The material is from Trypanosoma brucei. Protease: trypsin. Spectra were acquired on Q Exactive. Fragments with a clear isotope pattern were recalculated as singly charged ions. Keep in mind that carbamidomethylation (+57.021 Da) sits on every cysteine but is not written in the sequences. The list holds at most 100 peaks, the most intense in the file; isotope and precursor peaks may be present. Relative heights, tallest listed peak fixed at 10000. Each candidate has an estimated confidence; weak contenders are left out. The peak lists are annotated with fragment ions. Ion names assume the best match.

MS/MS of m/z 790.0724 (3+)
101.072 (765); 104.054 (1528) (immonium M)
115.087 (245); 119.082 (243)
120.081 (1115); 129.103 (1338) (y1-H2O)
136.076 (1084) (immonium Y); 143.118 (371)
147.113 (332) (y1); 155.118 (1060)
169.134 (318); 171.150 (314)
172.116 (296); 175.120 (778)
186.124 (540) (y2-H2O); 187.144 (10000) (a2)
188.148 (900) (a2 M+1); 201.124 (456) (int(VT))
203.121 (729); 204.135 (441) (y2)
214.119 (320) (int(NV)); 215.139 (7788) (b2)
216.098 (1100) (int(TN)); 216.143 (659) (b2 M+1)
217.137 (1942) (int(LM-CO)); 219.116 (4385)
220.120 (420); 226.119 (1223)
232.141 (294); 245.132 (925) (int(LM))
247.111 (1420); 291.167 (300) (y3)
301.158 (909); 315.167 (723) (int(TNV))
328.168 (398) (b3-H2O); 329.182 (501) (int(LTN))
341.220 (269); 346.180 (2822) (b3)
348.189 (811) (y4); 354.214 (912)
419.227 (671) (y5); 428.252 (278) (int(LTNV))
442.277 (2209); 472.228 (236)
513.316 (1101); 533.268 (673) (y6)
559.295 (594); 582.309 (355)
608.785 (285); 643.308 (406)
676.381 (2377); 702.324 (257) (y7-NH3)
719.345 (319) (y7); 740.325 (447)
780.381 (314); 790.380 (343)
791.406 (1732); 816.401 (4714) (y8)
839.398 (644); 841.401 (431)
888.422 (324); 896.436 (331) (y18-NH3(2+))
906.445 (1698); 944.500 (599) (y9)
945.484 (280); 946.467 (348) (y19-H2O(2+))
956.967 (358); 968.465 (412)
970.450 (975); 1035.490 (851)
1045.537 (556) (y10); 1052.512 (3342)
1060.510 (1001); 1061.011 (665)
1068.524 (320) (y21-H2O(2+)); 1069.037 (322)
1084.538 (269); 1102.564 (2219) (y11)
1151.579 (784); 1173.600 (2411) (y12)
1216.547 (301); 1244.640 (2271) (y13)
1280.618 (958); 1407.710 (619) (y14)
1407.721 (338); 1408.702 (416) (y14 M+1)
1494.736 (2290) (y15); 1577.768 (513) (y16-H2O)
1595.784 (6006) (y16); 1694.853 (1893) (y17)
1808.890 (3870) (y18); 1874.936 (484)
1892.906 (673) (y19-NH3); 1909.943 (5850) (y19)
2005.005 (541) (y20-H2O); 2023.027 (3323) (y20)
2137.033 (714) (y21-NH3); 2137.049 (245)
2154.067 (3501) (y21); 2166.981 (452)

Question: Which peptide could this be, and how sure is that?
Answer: TLMLTNVTSYAAGTKPWNAGSGK, 99%

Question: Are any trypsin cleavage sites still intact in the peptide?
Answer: None present.

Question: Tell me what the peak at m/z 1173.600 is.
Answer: The peak at m/z 1173.600 is assigned to y12, which represents the last 12 residues (AGTKPWNAGSGK), charge 1+.

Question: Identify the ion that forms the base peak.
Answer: The ion a2 gives the peak at m/z 187.144; it corresponds to the first 2 residues (TL), charge 1+, minus CO.

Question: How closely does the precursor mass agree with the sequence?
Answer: Compared with the calculated m/z (790.0704), the error amounts to +2.6 ppm.